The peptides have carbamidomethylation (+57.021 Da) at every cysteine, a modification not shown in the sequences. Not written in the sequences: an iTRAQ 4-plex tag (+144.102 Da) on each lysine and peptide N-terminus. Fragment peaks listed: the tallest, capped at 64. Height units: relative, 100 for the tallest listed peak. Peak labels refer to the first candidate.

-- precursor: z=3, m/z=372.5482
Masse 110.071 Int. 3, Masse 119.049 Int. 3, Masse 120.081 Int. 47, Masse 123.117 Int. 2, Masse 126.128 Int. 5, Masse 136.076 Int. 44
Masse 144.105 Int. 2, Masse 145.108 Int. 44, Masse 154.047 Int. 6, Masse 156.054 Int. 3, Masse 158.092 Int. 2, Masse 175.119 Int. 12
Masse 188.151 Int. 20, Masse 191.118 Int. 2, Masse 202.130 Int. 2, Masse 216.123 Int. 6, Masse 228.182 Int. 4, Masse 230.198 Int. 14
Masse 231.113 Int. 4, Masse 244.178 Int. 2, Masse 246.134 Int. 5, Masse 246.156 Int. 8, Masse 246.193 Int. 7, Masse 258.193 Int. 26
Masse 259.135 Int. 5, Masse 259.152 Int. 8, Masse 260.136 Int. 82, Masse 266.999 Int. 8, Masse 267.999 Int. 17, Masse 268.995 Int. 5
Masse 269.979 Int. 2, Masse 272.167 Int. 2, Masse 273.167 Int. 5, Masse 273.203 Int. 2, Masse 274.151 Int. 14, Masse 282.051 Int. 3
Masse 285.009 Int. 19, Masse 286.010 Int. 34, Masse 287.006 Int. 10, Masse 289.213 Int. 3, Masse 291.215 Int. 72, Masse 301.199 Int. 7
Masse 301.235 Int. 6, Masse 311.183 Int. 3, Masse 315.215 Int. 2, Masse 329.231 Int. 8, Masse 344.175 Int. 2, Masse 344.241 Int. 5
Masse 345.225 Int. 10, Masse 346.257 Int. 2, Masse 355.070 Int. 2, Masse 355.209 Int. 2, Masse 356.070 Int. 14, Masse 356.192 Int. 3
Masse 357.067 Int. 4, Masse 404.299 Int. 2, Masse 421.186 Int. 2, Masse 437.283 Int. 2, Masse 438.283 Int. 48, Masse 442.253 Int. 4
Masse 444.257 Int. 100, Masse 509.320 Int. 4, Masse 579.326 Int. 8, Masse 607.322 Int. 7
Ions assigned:
- 291.215: y1 +K
- 438.283: y2 +F
- 509.320: y3 +A
- 258.193: b1 +I
- 329.231: b2 +A
- 444.257: b3 +D
- 607.322: b4 +Y
- 273.203: y1-H2O
- 230.198: a1
- 301.235: a2
- 579.326: a4
- 120.081: imm F
- 136.076: imm Y
- 145.108: cleaved tag
Call: IADYAFK (95%)
Mods: only the fixed ones; Matched intensity: 53%; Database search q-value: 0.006; Protein match: Probable isocitrate dehydrogenase [NAD] gamma 2, mitochondrial (Q8BPC6); Observed mass: 1114.623 Da

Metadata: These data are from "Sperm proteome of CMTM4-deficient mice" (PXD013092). The sample derives from Mus musculus. Sample conditions: material: sperm; itraq mix: Cmtm4 knockout and wild type. Enzyme used for proteolysis: trypsin. The measurements were made on Q Exactive.